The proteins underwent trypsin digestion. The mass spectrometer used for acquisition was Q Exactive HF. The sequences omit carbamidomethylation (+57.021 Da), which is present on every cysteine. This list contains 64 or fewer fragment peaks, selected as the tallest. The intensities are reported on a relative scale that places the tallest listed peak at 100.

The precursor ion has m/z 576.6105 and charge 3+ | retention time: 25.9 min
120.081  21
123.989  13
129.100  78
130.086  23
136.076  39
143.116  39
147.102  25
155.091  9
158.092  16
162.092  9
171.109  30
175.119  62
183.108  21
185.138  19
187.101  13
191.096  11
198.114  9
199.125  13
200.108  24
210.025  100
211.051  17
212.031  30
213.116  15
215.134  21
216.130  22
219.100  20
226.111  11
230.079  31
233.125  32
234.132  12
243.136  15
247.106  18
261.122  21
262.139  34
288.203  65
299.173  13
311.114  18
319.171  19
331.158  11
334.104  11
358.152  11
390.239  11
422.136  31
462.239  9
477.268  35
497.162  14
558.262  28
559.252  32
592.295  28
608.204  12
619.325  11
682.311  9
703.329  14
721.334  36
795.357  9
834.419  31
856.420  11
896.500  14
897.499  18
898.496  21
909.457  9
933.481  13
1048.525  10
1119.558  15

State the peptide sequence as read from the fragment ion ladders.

The neutral mass is 1726.810 Da for the 3+ precursor at m/z 576.6105.

y ladder from the C-terminus, baseline water + proton = 19.018:
y2 262.139: +243.121 = a gap (could be D + K, or R + S, in either order)
y3 390.239: +128.100 = K
y4 477.268: +87.029 = S
y5 592.295: +115.027 = D
y6 721.334: +129.039 = E
y7 834.419: +113.085 = L/I
y8 933.481: +99.062 = V
y9 1048.525: +115.044 = D
y10 1119.558: +71.033 = A
The last y ion falls 608.26 short of MH+, which corresponds to residues not identified by this step

b series from the N-terminal end, starting value H+ (1.007):
b(n) 299.173: +298.166 = residues not identified by this step
b(n) 462.239: +163.066 = Y

From b 462.239, y 1119.558 and the neutral mass: 147.03 = M(+15.99)

These steps get as far as <gap 298.166>YM(ox)ADVLEDSK<gap 243.121>, leaving the gaps open. L stands for leucine or isoleucine, which have the same mass.

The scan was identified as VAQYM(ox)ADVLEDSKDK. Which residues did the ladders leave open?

- VAQ: calculated 298.164, observed 298.166
- DK: calculated 243.122, observed 243.121
The peptide's calculated mass is 1726.808 Da.

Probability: 0.99
Explained peaks: y2 = 262.139, y3 = 390.239, y4 = 477.268, y5 = 592.295, y6 = 721.334, y7 = 834.419, y8 = 933.481, y9 = 1048.525, y10 = 1119.558, b3 = 299.173, b4 = 462.239, y1-NH3 = 130.086, y6-H2O = 703.329, a2 = 143.116, imm Y = 136.076